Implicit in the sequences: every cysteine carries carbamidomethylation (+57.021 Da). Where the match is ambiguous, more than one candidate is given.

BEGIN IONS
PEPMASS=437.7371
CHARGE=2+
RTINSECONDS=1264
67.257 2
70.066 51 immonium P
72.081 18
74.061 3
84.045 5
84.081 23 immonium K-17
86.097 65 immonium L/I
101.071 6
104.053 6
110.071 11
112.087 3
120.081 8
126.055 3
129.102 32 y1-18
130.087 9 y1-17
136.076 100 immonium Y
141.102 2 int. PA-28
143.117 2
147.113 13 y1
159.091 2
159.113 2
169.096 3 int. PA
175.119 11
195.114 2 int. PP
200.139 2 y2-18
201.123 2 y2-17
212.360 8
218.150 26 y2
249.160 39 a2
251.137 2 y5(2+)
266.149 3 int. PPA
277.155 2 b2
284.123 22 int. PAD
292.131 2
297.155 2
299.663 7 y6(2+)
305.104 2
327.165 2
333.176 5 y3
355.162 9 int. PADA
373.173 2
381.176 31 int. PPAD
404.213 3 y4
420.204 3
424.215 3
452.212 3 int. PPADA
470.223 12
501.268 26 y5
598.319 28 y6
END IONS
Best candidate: LYPPADAK
Probability: 99%
Not ruled out: n/a
Molecular formula: C41H63N9O12
Calculated monoisotopic mass: 873.4596 Da
From protein: Putative NADH dehydrogenase/NAD(P)H nitroreductase HYPDE_41503 (HYPDE_41503, N0BAD3)
Position in protein: 100-107
Observed mass: 873.460 Da
Order taken from the database: L1-Y2

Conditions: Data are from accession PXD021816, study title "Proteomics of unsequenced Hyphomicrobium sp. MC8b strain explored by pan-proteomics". Species sampled: Hyphomicrobium sp. MC8b. Experimental condition: strain: MC8b; material: cells; medium: mineral minimal medium; time: exponential phase; genome: PRJEB40967. Proteolysis was carried out with trypsin. Mass spectrometer used: Q Exactive HF.